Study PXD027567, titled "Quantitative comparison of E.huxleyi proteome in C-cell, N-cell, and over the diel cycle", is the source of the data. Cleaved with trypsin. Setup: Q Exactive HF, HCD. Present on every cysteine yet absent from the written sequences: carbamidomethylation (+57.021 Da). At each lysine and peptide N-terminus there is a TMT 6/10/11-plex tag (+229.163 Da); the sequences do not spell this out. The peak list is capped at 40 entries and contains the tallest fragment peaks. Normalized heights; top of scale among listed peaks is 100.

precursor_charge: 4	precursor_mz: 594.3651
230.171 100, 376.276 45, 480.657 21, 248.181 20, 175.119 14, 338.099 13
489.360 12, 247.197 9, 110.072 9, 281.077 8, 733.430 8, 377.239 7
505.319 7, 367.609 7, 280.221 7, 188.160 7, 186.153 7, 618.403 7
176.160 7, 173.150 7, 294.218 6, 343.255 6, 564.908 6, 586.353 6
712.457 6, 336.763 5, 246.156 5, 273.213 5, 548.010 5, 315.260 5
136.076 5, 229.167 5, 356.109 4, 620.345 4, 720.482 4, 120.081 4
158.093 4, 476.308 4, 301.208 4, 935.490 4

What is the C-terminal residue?
K (lysine).

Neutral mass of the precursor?
2373.431 Da = 4 × (m/z − 1.00728).

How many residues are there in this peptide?
13 amino acid residues.

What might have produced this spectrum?
KLAKPVDSDDEIK (confidence 99%)

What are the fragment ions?
230.17 -> cleaved tag, 294.22 -> b1++, 376.28 -> y1, 480.66 -> b7+++, 489.36 -> y2, 548.01 -> b9+++, 564.91 -> b4++, 586.35 -> b10+++, 618.40 -> y3, 720.48 -> b7++, 733.43 -> y4, 935.49 -> y6

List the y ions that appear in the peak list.
y1, y2, y3, y4 and y6.